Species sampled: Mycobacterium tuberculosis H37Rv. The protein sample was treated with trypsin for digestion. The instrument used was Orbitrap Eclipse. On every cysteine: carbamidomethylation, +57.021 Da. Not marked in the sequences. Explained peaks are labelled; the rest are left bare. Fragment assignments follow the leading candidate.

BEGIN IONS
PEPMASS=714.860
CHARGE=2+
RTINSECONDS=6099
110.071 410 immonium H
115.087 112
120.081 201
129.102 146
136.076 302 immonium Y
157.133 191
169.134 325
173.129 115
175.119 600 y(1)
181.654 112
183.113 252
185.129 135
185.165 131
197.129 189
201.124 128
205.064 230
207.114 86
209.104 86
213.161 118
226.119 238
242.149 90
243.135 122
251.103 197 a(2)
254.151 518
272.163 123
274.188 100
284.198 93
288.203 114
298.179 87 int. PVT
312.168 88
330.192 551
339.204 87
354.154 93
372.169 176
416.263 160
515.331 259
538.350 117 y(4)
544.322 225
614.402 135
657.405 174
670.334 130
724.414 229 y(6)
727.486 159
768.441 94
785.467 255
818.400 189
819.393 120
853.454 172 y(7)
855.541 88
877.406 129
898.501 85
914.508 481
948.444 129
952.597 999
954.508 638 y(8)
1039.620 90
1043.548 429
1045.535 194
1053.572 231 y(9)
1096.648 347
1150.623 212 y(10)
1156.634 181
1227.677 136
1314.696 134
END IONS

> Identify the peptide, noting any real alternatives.
DYPVTEADILHR (98%)

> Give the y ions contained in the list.
y1, y4, y6, y7, y8, y9 and y10.

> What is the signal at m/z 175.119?
At m/z 175.119: y(1), corresponding to the last residue (R), charge 1+.